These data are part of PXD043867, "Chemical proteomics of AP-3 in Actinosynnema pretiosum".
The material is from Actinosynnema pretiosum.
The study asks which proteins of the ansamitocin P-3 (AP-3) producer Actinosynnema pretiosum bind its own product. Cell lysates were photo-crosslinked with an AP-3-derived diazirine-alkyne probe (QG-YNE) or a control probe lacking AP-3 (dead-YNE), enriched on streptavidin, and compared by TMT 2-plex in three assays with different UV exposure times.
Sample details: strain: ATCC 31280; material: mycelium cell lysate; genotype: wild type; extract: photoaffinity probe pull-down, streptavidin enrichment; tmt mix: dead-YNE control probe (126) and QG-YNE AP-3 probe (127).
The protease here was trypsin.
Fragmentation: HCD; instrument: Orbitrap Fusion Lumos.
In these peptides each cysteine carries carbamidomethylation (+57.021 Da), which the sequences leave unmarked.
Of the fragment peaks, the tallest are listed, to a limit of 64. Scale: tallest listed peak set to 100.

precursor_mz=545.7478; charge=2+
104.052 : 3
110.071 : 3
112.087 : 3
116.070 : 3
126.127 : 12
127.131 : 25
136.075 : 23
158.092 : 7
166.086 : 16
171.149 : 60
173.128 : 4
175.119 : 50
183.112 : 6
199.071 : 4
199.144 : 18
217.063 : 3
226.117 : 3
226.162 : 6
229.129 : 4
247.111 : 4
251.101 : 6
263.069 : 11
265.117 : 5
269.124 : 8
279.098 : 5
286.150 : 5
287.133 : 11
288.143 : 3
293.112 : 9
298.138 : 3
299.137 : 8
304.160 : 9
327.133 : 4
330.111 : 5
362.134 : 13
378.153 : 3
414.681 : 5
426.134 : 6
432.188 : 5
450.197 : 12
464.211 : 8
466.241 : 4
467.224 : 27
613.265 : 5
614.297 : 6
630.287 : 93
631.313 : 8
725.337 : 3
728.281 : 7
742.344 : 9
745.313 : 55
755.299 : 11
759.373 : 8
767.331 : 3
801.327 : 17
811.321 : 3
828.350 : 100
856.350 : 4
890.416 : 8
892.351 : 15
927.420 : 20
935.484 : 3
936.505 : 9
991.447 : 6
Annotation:
- 175.119: y1 +R
- 304.160: y2 +E
- 467.224: y3 +Y
- 630.287: y4 +Y
- 745.313: y5 +D
- 892.351: y6 +M[Oxidation]
- 199.144: b2 +VV
- 158.092: y1-NH3
- 286.150: y2-H2O
- 287.133: y2-NH3
- 450.197: y3-NH3
- 613.265: y4-NH3
- 728.281: y5-NH3
- 828.350: y6-CH4SO
- 927.420: y7-CH4SO
- 171.149: a2
- 247.111: internal VM[Oxidation]
- 251.101: internal DY-CO
- 263.069: internal M[Oxidation]D
- 265.117: internal YE-CO
- 279.098: internal DY
- 293.112: internal YE
- 299.137: internal YY-CO
- 327.133: internal YY
- 362.134: internal VM[Oxidation]D
- 426.134: internal M[Oxidation]DY
- 104.052: imm. M
- 112.087: imm. R-NH3
- 136.075: imm. Y
Peptide: VVM[Oxidation]DYYER 99%
PTMs: oxidation on M3 | Calculated monoisotopic mass: 1089.4801 Da | Share of listed intensity explained: 72% | Cleavages seen: 6 of 7 | Organism: Actinosynnema pretiosum | Precursor neutral mass: 1089.481 Da | Order not shown by the fragments: none